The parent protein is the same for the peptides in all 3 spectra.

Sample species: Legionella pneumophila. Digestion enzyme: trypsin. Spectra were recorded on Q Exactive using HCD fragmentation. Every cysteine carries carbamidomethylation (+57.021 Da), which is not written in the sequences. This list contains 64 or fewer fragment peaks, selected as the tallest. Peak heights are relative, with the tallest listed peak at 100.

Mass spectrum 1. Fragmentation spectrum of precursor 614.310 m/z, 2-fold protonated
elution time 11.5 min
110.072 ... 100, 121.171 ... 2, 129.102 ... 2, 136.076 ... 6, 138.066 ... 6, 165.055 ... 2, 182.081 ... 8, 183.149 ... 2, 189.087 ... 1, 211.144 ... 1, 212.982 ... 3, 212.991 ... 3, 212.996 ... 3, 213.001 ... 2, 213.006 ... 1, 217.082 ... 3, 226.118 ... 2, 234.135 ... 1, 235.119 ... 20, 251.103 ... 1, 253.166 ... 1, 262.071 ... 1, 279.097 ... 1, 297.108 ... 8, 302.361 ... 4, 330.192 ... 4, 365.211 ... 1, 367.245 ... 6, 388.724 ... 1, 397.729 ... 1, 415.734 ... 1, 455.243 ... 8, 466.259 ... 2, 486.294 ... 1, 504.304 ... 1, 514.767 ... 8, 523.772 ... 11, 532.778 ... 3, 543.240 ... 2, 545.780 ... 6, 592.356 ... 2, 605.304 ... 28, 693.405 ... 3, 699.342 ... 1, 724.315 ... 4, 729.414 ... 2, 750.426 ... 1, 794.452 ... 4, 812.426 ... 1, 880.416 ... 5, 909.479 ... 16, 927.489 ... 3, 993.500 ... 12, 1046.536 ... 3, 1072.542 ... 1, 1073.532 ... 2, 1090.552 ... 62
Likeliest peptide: HPLRPQTTDY (prob. 0.99)
Fragment annotation:
* 110.072 = imm H
* 136.076 = imm Y
* 182.081 = y1
* 183.149 = internal PL-CO
* 189.087 = internal TD-CO
* 211.144 = internal PL
* 217.082 = internal TD
* 226.118 = internal PQ
* 235.119 = b2
* 279.097 = y2-H2O
* 297.108 = y2
* 330.192 = b3-H2O
* 365.211 = b6++
* 367.245 = internal PLR
* 415.734 = b7++
* 466.259 = b8++
* 486.294 = b4-H2O
* 504.304 = b4
* 514.767 = b9-H2O++
* 523.772 = b9++
* 543.240 = internal PQTTD
* 545.780 = y9++
* 592.356 = internal PLRPQ
* 605.304 = precursor-H2O++
* 693.405 = internal PLRPQT
* 724.315 = y6
* 729.414 = b6
* 880.416 = y7
* 993.500 = y8
* 1046.536 = b9
* 1072.542 = y9-H2O
* 1073.532 = y9-NH3
* 1090.552 = y9

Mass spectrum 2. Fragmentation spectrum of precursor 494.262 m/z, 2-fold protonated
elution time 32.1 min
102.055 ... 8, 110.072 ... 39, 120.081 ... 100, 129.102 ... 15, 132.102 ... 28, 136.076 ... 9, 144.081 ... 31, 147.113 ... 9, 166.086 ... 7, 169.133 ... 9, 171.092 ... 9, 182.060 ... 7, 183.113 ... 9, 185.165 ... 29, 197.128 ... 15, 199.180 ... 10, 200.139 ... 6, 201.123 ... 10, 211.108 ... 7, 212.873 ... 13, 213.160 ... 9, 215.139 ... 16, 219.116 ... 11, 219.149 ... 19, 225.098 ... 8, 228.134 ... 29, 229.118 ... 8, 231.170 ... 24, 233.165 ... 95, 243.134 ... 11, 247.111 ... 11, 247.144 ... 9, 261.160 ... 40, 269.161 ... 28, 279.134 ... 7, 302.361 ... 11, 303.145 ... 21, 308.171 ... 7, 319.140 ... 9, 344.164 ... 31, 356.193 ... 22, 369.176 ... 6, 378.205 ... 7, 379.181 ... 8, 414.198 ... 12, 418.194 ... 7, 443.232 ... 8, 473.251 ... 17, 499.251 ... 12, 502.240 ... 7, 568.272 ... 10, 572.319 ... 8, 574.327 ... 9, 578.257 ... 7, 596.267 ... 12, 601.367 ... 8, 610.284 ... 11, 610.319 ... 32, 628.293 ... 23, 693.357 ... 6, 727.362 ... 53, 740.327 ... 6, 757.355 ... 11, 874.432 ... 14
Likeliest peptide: LNGEPVM(ox)VL (prob. 0.99)
Fragment annotation:
* 102.055 = imm E
* 132.102 = y1
* 200.139 = a2
* 211.108 = b2-NH3
* 213.160 = y2-H2O
* 228.134 = b2
* 231.170 = y2
* 378.205 = y3
* 414.198 = b4
* 574.327 = y5
* 610.319 = b6
* 693.357 = b7-CH4SO
* 740.327 = b7-NH3
* 757.355 = b7
* 874.432 = y8

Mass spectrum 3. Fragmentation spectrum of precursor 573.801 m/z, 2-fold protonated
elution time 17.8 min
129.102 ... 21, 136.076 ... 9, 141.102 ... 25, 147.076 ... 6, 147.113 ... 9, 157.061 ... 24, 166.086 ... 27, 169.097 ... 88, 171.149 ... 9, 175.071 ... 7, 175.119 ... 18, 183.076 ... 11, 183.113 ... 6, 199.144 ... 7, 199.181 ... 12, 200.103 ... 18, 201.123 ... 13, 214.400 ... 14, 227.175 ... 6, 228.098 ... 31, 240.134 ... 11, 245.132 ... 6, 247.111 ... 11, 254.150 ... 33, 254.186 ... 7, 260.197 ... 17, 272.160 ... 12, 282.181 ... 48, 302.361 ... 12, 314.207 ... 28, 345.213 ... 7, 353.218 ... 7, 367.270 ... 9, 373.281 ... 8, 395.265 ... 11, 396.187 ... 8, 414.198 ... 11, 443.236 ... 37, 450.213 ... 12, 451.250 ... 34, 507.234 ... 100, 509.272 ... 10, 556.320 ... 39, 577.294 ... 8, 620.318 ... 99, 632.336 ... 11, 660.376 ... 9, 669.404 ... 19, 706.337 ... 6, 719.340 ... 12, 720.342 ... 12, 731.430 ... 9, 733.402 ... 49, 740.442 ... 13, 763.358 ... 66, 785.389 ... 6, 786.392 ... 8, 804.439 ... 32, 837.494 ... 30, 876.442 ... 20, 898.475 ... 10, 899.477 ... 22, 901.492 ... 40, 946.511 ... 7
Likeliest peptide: SSAPAIIGGM(ox)AR (prob. 0.99)
Fragment annotation:
* 147.076 = a2
* 157.061 = b2-H2O
* 175.071 = b2
* 175.119 = y1
* 228.098 = b3-H2O
* 240.134 = internal APA
* 282.181 = internal PAI
* 353.218 = internal APAI
* 395.265 = internal PAII
* 396.187 = b5-H2O
* 414.198 = b5
* 443.236 = y5-CH4SO
* 450.213 = y4
* 451.250 = y9++
* 507.234 = y5
* 509.272 = b6-H2O
* 556.320 = y6-CH4SO
* 620.318 = y6
* 669.404 = y7-CH4SO
* 733.402 = y7
* 740.442 = y8-CH4SO
* 804.439 = y8
* 837.494 = y9-CH4SO
* 901.492 = y9

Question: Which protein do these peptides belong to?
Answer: Acetyl-coenzyme A carboxylase carboxyl transferase subunit alpha (accA, Q5ZXE6).

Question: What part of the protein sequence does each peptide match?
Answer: HPLRPQTTDY (66-75), SSAPAIIGGMAR (93-104), LNGEPVMVL (105-113).

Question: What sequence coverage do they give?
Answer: They cover 10% of the protein, 31 of its 317 residues.